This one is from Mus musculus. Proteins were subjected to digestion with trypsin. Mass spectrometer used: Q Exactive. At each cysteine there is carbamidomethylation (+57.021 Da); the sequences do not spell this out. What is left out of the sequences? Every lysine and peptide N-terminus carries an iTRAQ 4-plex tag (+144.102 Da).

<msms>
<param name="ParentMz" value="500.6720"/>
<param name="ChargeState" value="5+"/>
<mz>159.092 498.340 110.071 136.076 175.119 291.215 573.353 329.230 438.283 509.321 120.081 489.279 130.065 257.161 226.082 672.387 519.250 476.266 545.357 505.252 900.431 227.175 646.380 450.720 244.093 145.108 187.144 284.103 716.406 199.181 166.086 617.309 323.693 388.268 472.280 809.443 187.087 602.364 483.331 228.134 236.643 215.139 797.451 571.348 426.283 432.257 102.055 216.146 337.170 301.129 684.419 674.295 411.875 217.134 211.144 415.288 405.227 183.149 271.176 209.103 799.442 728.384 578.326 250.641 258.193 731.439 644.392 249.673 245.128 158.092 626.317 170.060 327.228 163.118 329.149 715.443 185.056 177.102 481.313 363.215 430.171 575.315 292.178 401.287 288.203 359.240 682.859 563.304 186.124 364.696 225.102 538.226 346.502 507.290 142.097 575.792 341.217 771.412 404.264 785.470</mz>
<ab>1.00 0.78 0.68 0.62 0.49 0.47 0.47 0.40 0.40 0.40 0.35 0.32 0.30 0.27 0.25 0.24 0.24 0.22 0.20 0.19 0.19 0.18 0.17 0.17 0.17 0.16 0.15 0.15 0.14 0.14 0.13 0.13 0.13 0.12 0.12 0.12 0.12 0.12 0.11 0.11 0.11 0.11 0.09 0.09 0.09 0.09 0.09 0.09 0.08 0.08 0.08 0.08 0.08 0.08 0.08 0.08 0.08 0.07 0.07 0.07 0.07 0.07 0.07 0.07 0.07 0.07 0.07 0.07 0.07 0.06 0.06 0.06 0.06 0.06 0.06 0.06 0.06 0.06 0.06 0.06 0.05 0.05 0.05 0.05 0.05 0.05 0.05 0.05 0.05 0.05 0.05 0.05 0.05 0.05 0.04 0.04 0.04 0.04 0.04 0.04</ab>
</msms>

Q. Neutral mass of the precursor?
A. M = (m/z − 1.00728) × 5 = 2498.324 Da.

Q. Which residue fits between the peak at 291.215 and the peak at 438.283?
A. A gap of 147.068 fits phenylalanine (F), residue mass 147.068.

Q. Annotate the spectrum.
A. 110.071 [imm H]; 136.076 [imm Y]; 291.215 [y1]; 438.283 [y2]; 509.321 [y3]; 120.081 [imm F]; 519.250 [b8++]; 900.431 [b7]; 646.380 [y4]; 450.720 [b7++]; 145.108 [whole tag]; 617.309 [b10-H2O++]; 323.693 [y4++]; 472.280 [a3]; 809.443 [y5]; 405.227 [y5++]; 728.384 [b5]; 250.641 [b3++]; 626.317 [b10++]; 363.215 [b2]; 292.178 [b1]; 682.859 [b11++]; 364.696 [b5++]; 346.502 [b8+++]; 575.792 [b9++]; 341.217 [int. LLN]

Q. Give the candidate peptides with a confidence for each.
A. FAHIDGDHLTLLNVYHAFK
P(correct): 0.99

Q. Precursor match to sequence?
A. The calculated value is m/z 500.6736, and the resulting error is -3.1 ppm.

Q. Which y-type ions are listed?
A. y1, y2, y3, y4 and y5.

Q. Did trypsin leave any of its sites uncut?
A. Zero.